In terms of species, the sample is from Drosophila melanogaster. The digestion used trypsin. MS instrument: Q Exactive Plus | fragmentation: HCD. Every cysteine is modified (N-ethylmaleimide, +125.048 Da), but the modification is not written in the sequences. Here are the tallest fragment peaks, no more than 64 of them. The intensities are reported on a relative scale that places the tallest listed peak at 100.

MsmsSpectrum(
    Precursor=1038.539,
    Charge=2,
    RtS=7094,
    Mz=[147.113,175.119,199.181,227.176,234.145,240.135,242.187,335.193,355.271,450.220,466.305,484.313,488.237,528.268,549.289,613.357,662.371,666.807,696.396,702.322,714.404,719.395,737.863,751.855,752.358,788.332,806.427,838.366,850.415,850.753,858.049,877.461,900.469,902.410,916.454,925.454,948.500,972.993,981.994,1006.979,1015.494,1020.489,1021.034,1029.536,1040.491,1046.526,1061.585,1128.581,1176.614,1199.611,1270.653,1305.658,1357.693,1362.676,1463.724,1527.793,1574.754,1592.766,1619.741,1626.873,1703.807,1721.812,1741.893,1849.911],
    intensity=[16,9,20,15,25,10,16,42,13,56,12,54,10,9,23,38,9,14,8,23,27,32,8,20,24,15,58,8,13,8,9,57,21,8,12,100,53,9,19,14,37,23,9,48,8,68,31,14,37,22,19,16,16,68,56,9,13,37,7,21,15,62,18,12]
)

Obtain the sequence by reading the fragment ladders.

From precursor m/z 1038.539 and charge 2+, the neutral mass comes to 2075.063 Da.

The y ions, taken from the C-terminus, build up from water plus a proton (19.018):
y1 147.113: +128.095 = K
y2 234.145: +87.032 = S
y3 335.193: +101.048 = T
y4 450.220: +115.027 = D
y5 549.289: +99.069 = V
y6 662.371: +113.082 = L/I
y7 719.395: +57.024 = G
y8 806.427: +87.032 = S
y9 877.461: +71.034 = A
y10 948.500: +71.039 = A
y11 1061.585: +113.085 = L/I
y12 1176.614: +115.029 = D
y13 1305.658: +129.044 = E
y14 1362.676: +57.018 = G
y15 1463.724: +101.048 = T
y16 1592.766: +129.042 = E
y17 1721.812: +129.046 = E
y18 1849.911: +128.099 = K
Interval from the last y ion to the full peptide (MH+): 226.16 = a gap consistent with L/I + L/I

b series | from N-terminus | start H+ (1.007):
b2 227.176: +226.169 = a gap consistent with L/I + L/I
b3 355.271: +128.095 = K
b4 484.313: +129.042 = E
b5 613.357: +129.044 = E
b6 714.404: +101.047 = T
b(n) 900.469: +186.065 = a gap (could be W, or A + D, or E + G, in either order)
b(n) 1015.494: +115.025 = D
b(n) 1128.581: +113.087 = L/I
b(n) 1199.611: +71.030 = A
b(n) 1270.653: +71.042 = A
b(n) 1357.693: +87.040 = S
b(n) 1527.793: +170.100 = a gap (could be A + V, or G + L/I, in either order)
b(n) 1626.873: +99.080 = V
b(n) 1741.893: +115.020 = D
Last b -> MH+ - H2O (whole peptide): 316.17 = a gap (residues unknown)

That gives <gap 226.169>KEETGEDLAASGLVDTSK; these steps do not settle the rest. I and L are not distinguished.

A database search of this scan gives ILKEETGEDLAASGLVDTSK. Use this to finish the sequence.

226.169: IL, 226.168 by calculation
The whole peptide comes to 2075.063 Da, against 2075.063 measured.

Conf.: high, 99%
Peak assignments: 147.113 is y(1) | 199.181 is a(2) | 227.176 is b(2) | 234.145 is y(2) | 242.187 is int(LK) | 335.193 is y(3) | 355.271 is b(3) | 450.220 is y(4) | 466.305 is b(4)-H2O | 484.313 is b(4) | 488.237 is int(KEET) | 549.289 is y(5) | 613.357 is b(5) | 662.371 is y(6) | 696.396 is b(6)-H2O | 714.404 is b(6) | 719.395 is y(7) | 806.427 is y(8) | 877.461 is y(9) | 900.469 is b(8) | 916.454 is y(18)-H2O^2 | 925.454 is y(18)^2 | 948.500 is y(10) | 972.993 is y(19)-H2O^2 | 981.994 is y(19)^2 | 1015.494 is b(9) | 1029.536 is p-H2O^2 | 1061.585 is y(11) | 1128.581 is b(10) | 1176.614 is y(12) | 1199.611 is b(11) | 1270.653 is b(12) | 1305.658 is y(13) | 1357.693 is b(13) | 1362.676 is y(14) | 1463.724 is y(15) | 1527.793 is b(15) | 1574.754 is y(16)-H2O | 1592.766 is y(16) | 1626.873 is b(16) | 1703.807 is y(17)-H2O | 1721.812 is y(17) | 1741.893 is b(17) | 1849.911 is y(18)